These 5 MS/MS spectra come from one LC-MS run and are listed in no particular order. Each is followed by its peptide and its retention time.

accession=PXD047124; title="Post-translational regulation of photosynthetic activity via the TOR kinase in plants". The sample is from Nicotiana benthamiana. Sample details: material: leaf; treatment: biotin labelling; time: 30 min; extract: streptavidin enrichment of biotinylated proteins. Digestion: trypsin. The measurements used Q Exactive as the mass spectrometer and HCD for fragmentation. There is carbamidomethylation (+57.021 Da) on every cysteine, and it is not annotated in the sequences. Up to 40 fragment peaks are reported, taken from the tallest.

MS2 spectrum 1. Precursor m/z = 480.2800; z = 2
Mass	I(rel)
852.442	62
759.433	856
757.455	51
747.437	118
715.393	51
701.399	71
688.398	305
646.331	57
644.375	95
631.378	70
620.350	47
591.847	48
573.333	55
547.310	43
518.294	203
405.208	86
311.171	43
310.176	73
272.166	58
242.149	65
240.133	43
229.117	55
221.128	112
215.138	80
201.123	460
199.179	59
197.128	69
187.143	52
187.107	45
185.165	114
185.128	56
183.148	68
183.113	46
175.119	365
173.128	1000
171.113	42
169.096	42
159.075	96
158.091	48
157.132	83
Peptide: SIAGIITER
P(correct): 99%
Peak assignments:
| m/z | ion |
|---|---|
| 175.12 | y1 |
| 405.21 | y3 |
| 518.29 | y4 |
| 631.38 | y5 |
| 688.40 | y6 |
| 759.43 | y7 |
| 201.12 | b2 |
| 158.09 | y1-NH3 |
| 183.11 | b2-H2O |
| 311.17 | b4-H2O |
| 173.13 | a2 |
| 157.13 | int(IA-CO) |
| 171.11 | int(GI) |
| 185.13 | int(IA) |
| 187.14 | int(IT-CO) |
| 197.13 | int(IT-H2O) |
| 215.14 | int(IT) |
| 242.15 | int(IAG) |
Elution time: 28.1 minutes

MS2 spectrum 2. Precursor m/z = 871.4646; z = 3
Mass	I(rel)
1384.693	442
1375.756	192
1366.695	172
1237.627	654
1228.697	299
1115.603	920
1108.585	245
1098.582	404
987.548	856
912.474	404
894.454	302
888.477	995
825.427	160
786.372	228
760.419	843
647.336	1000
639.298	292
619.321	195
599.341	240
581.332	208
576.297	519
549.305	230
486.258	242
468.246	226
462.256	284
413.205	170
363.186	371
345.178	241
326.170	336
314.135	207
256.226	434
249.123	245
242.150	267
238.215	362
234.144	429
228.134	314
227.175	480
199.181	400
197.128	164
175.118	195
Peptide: ILLDGSPESPVEFIQVQIANVESK
P(correct): 99%
Peak assignments:
| m/z | ion |
|---|---|
| 234.14 | y2 |
| 363.19 | y3 |
| 462.26 | y4 |
| 576.30 | y5 |
| 647.34 | y6 |
| 760.42 | y7 |
| 888.48 | y8 |
| 987.55 | y9 |
| 1115.60 | y10 |
| 1228.70 | y11 |
| 1375.76 | y12 |
| 227.18 | b2 |
| 599.34 | b6 |
| 825.43 | b8 |
| 912.47 | b9 |
| 1108.59 | b11 |
| 1237.63 | b12 |
| 1384.69 | b13 |
| 345.18 | y3-H2O |
| 1098.58 | y10-NH3 |
| 549.31 | y10-H2O²⁺ |
| 581.33 | b6-H2O |
| 894.45 | b9-H2O |
| 1366.70 | b13-H2O |
| 199.18 | a2 |
| 197.13 | int(PV) |
| 228.13 | int(QV) |
| 242.15 | int(IQ) |
| 314.14 | int(SPE) |
| 326.17 | int(PVE) |
| 413.21 | int(ESPV) |
| 639.30 | int(PESPVE) |
Elution time: 58.6 minutes

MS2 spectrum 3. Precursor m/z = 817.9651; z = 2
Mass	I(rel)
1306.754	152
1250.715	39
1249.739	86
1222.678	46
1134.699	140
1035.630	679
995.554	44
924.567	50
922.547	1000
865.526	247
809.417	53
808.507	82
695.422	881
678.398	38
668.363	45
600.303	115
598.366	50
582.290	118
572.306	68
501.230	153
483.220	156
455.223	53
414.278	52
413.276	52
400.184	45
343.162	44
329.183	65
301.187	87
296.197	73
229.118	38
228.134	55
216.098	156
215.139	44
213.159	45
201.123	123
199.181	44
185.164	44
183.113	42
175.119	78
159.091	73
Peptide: TGGLGDVLGGLPPALAAR
P(correct): 99%
Peak assignments:
| m/z | ion |
|---|---|
| 175.12 | y1 |
| 598.37 | y6 |
| 695.42 | y7 |
| 808.51 | y8 |
| 865.53 | y9 |
| 922.55 | y10 |
| 1035.63 | y11 |
| 1134.70 | y12 |
| 1249.74 | y13 |
| 1306.75 | y14 |
| 216.10 | b3 |
| 329.18 | b4 |
| 501.23 | b6 |
| 600.30 | b7 |
| 678.40 | y7-NH3 |
| 483.22 | b6-H2O |
| 582.29 | b7-H2O |
| 809.42 | b10-H2O |
| 301.19 | a4 |
| 572.31 | a7 |
| 185.16 | int(VL-CO) |
| 213.16 | int(VL) |
| 228.13 | int(GGL) |
| 343.16 | int(GLGD) |
Elution time: 45.3 minutes

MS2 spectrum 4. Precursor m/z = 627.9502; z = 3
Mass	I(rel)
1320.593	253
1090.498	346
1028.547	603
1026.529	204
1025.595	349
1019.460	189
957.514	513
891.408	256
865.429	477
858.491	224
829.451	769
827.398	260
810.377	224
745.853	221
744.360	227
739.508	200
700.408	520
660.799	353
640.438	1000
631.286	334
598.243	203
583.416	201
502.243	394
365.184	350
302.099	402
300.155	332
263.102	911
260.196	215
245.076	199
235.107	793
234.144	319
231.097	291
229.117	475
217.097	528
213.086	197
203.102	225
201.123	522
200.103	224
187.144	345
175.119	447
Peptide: FDEGLTEAQM(+15.99)IEHMSK
P(correct): 99%
Peak assignments:
| m/z | ion |
|---|---|
| 234.14 | y2 |
| 365.18 | y3 |
| 502.24 | y4 |
| 631.29 | y5 |
| 891.41 | y7 |
| 1019.46 | y8 |
| 1090.50 | y9 |
| 1320.59 | y11 |
| 660.80 | y11²⁺ |
| 745.85 | y13²⁺ |
| 810.38 | y14²⁺ |
| 263.10 | b2 |
| 235.11 | a2 |
| 300.16 | int(EGL) |
| 302.10 | int(DEG) |
Elution time: 31.5 minutes

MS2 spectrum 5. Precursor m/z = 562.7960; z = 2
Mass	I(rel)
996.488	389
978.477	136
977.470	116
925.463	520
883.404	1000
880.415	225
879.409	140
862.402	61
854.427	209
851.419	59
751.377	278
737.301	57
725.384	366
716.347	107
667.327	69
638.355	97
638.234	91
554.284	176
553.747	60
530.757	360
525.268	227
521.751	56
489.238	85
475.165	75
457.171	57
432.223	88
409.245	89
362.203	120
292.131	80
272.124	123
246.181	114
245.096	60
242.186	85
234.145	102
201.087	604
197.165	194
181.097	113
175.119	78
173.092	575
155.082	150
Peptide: KISEEEYVK
P(correct): 99%
Peak assignments:
| m/z | ion |
|---|---|
| 246.18 | y2 |
| 409.25 | y3 |
| 667.33 | y5 |
| 883.40 | y7 |
| 996.49 | y8 |
| 242.19 | b2 |
| 716.35 | b6 |
| 879.41 | b7 |
| 978.48 | b8 |
| 851.42 | a7 |
| 554.28 | p-NH3²⁺ |
| 475.17 | int(SEEE) |
Elution time: 16.8 minutes